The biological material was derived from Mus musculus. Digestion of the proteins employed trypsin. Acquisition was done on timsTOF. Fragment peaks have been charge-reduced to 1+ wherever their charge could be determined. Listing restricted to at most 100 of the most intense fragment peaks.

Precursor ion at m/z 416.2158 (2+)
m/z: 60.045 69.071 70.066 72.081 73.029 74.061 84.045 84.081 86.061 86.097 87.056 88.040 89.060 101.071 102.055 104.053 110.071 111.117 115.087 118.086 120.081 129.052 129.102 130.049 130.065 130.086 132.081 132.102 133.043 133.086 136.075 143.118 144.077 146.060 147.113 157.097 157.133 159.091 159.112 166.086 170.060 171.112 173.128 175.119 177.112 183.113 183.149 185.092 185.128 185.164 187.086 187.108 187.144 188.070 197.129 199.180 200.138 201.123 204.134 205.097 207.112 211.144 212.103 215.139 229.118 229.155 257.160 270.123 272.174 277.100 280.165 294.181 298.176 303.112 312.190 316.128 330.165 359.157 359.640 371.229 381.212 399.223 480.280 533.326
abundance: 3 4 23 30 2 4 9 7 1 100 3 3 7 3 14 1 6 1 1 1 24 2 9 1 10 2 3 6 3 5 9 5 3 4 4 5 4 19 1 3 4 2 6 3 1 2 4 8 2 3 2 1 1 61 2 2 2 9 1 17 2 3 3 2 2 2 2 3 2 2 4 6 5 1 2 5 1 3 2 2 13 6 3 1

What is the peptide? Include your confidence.
SPITVEW, 0.90

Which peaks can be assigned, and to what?
a1 (60.05); immonium P (70.07); immonium V (72.08); immonium T (74.06); immonium E-H2O (84.05); immonium L/I (86.10); immonium E (102.06); a2 (157.10); immonium W (159.09); TV-CO internal (173.13); TV-H2O internal (183.11); PI-CO internal (183.15); b2 (185.09); y1-H2O (187.09); IT-CO internal (187.14); IT-H2O internal (197.13); TV internal (201.12); y1 (205.10); PI internal (211.14); IT internal (215.14); VE internal (229.12); b3-H2O (280.17); PIT-H2O internal (294.18); b3 (298.18); PIT internal (312.19); y2-H2O (316.13); TVE internal (330.17); a4 (371.23); b4-H2O (381.21); b4 (399.22); b5-H2O (480.28)

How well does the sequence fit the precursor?
-0.4 ppm, based on a calculated m/z of 416.2160.

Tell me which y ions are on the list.
y1.

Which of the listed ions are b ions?
b2, b3 and b4.

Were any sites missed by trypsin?
It has none.